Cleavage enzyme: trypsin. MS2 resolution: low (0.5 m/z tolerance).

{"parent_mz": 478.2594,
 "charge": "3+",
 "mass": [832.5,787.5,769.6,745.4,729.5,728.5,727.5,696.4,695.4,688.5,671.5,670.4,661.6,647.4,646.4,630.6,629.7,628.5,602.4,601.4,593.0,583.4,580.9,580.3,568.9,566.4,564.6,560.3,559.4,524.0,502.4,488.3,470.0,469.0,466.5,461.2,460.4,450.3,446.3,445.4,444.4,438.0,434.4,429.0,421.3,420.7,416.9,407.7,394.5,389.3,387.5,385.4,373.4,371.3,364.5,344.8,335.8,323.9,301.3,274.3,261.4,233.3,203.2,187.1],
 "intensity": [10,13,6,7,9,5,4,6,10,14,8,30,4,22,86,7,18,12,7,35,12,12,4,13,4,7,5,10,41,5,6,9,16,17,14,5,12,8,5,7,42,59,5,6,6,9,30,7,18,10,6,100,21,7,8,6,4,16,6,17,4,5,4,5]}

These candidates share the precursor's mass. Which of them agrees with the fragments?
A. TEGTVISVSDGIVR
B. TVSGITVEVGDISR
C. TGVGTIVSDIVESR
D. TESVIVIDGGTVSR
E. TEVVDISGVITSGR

A
Per candidate, the matched b and y ions number 15 for A, 8 for B, 2 for C, 3 for D and 6 for E.

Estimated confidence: 0.99
Assigned peaks:
385.4	b8-H2O^2
646.4	y6
438.0	b9^2
444.4	y4
559.4	y5
601.4	b6
416.9	y8^2
647.4	y6 M+1
373.4	y7^2
394.5	b8^2
274.3	y2
323.9	y6^2
688.5	b7
787.5	b8
580.3	b12^2
628.5	y6-H2O
583.4	b6-H2O
593.0	y12-H2O^2
560.3	y5 M+1
389.3	b4
832.5	y8
488.3	b5
602.4	b6 M+1
445.4	y4 M+1
371.3	b4-H2O
344.8	b7^2
387.5	y3
524.0	b11^2
728.5	y7-NH3
727.5	y7-H2O
335.8	b7-H2O^2
203.2	a2